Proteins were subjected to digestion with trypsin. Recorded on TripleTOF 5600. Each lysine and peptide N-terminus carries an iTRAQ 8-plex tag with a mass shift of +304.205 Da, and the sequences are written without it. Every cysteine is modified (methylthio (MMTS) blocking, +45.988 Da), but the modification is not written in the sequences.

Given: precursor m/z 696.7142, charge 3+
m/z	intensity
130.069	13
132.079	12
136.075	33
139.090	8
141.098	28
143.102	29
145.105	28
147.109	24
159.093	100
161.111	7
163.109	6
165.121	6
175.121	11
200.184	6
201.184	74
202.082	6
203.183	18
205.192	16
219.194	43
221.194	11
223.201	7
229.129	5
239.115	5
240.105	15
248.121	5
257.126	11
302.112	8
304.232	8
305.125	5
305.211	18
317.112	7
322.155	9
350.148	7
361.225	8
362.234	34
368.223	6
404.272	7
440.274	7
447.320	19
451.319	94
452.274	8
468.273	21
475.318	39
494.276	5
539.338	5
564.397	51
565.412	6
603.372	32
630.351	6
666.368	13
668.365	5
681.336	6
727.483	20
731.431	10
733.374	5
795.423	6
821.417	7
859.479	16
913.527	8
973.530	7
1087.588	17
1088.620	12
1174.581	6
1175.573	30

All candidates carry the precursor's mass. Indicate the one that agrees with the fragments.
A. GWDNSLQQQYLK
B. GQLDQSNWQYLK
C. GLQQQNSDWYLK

C; GLQQQNSDWYLK.

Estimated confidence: high
Fragment annotation:
- immonium W, 159.09
- y1, 451.32
- y2, 564.40
- b2, 475.32
- b1, 362.23
- immonium Y, 136.08
- b3, 603.37
- b8, 1175.57
- a2, 447.32
- tag ion, 305.21
- b5, 859.48
- b4, 731.43
- y4, 913.53
- internal DW, 302.11
- internal WY, 350.15
- b6, 973.53
- internal NS, 202.08